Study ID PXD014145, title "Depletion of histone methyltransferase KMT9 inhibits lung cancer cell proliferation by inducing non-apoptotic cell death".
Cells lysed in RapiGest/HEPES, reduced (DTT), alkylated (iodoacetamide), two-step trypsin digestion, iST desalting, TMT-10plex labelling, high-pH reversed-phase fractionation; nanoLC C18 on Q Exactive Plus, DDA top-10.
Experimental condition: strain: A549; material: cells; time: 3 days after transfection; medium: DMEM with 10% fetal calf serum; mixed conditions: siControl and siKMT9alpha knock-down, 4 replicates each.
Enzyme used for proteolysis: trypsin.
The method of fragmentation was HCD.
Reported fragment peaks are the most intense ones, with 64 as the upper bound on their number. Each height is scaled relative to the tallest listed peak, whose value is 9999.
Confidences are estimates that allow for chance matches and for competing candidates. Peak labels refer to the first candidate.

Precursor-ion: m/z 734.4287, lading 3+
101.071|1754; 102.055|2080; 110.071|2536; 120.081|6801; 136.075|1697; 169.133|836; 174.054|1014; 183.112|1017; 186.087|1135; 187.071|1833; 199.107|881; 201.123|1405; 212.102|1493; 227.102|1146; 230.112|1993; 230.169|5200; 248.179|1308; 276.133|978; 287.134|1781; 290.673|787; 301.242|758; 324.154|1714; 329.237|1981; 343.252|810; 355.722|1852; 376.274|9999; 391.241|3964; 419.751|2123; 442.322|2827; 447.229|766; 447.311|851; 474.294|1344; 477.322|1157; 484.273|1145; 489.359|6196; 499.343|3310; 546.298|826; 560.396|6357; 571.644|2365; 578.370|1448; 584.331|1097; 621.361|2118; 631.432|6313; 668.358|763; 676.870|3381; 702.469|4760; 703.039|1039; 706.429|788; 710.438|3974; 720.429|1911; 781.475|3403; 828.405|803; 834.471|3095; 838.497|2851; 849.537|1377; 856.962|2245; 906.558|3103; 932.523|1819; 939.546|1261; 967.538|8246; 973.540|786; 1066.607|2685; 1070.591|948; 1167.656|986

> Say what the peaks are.
101.071 (Q immonium), 102.055 (E immonium), 120.081 (F immonium), 183.112 (VT-18 internal), 186.087 (NA internal), 187.071 (GE internal), 201.123 (VT internal), 212.102 (PN internal), 230.112 (TQ internal), 230.169 (cleaved tag), 276.133 (GFA internal), 287.134 (TQG internal), 301.242 (a1), 329.237 (b1), 376.274 (y1), 442.322 (b2), 489.359 (y2), 499.343 (b3), 560.396 (y3), 631.432 (y4), 702.469 (y5), 710.438 (b5), 781.475 (b6), 838.497 (b7), 849.537 (y6), 906.558 (y7), 939.546 (a8), 967.538 (b8), 1066.607 (b9), 1167.656 (b10)

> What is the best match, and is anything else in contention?
[TMT6plex]-VLGPNAGEVTQGFAAALK[TMT6plex], probability 0.99